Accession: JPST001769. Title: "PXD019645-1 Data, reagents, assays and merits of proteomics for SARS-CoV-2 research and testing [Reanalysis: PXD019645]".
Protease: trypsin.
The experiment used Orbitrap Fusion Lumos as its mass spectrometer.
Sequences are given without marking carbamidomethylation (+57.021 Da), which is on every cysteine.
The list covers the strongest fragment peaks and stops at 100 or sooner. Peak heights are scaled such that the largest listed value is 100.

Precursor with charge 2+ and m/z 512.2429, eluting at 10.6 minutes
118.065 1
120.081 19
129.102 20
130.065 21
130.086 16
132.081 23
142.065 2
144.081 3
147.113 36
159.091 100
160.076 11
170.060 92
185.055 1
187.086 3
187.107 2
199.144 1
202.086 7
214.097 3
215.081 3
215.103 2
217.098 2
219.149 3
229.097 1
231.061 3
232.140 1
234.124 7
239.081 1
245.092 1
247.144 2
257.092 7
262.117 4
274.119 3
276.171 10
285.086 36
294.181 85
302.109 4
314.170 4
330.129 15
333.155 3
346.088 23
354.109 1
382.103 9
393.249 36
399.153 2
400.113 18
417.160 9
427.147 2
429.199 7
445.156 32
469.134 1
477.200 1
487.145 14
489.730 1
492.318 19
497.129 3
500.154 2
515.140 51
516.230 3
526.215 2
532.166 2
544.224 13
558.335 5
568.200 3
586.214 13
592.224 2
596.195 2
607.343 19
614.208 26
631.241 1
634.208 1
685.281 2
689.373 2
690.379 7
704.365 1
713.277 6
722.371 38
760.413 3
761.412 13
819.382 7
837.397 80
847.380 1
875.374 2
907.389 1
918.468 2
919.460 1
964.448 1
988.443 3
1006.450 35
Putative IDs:
- WDDDVVFK (prob. 99%)
Chemical formula: C48H66N10O15 | Calculated mass: 1022.4709 Da | Share of listed intensity explained: 54% | Observed mass: 1022.471 Da | Stretches of unproven order: none
Peak identities: 120.081 -> immonium F | 129.102 -> y1-18 | 130.086 -> y1-17 | 147.113 -> y1 | 159.091 -> immonium W | 187.107 -> internal DV-28 | 199.144 -> internal VV | 215.103 -> internal DV | 219.149 -> internal VF-28 | 231.061 -> internal DD | 247.144 -> internal VF | 274.119 -> a2 | 276.171 -> y2-18 | 294.181 -> y2 | 302.109 -> b2 | 314.170 -> internal DVV | 330.129 -> internal DDV | 346.088 -> internal DDD | 393.249 -> y3 | 429.199 -> internal DDVV | 445.156 -> internal DDDV | 492.318 -> y4 | 532.166 -> b4 | 607.343 -> y5 | 631.241 -> b5 | 704.365 -> y6-18 | 722.371 -> y6 | 819.382 -> y7-18 | 837.397 -> y7